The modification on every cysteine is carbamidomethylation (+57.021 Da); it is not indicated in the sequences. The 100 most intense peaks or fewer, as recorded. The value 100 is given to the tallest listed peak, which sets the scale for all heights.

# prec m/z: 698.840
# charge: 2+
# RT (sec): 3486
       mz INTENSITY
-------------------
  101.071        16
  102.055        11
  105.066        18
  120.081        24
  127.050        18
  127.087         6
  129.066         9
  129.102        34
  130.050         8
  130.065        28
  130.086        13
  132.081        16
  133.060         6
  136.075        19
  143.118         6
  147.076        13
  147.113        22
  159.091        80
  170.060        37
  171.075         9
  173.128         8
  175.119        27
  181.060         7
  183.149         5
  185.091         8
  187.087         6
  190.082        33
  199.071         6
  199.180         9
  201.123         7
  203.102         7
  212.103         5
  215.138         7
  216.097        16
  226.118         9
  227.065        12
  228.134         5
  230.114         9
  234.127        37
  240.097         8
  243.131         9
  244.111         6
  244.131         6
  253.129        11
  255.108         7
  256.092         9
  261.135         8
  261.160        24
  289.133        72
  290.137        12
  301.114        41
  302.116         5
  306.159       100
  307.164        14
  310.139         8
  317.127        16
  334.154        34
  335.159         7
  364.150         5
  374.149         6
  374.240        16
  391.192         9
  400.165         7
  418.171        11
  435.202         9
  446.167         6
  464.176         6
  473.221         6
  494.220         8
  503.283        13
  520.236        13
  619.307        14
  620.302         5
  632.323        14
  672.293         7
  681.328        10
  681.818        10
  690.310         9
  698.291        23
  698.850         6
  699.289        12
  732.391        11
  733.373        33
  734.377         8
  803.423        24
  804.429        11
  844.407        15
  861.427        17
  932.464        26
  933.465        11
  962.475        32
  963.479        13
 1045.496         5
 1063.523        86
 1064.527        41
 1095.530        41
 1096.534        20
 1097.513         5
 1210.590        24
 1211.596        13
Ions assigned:
immonium Q 101.07
immonium E 102.06
immonium F 120.08
y1-H2O 129.10
y1-NH3 130.09
y1 147.11
immonium W 159.09
y2-NH3 244.13
a2 306.16
a2+i 307.16
b2 334.15
b2+i 335.16
y3 374.24
b3 435.20
int. TEEL 473.22
y4 503.28
y5 632.32
y6 733.37
y6+i 734.38
y7-NH3 844.41
y7 861.43
y8 962.48
y8+i 963.48
y9 1063.52
y9+i 1064.53
y10 1210.59
y10+i 1211.60
Best hit: WFTTQTEELNK
Confidence in the match: near certain
Formula: C63H93N15O21
Cleavage: one end was not made by the enzyme
Stretches of unproven order: L9-N10

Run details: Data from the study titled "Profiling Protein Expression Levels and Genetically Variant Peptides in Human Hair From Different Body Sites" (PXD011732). The sample was sourced from Homo sapiens. Proteolytic enzyme: trypsin. Spectra from Q Exactive, fragmentation method HCD.